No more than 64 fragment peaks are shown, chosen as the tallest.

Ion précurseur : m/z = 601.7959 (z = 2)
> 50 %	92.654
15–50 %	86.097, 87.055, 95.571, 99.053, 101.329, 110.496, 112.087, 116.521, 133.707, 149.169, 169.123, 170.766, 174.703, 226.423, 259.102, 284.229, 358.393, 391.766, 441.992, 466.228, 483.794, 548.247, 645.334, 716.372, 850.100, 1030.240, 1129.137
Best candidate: GSNLDAPEPFR (strong)
Modified residues: none
Chemical formula: C52H79N15O18
Matched intensity: 22%
Protein: DNA (cytosine-5)-methyltransferase (DNMT1, A0A671WWL9)
Location: 867-877
Taxon: Sparus aurata
Observed mass: 1201.577 Da
Order taken from the database: G1-N3, L4-D5, P7-R11
Identified fragments:
86.097	imm. L/I
87.055	imm. N
112.087	imm. R-NH3
259.102	b_3+
645.334	y_5+
716.372	y_6+

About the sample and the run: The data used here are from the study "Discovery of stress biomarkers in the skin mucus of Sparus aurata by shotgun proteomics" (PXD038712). The biological material was derived from Sparus aurata. Sample conditions: material: skin mucus; treatment: hypoxia. The enzyme used for digestion was trypsin. MS instrument: Q Exactive.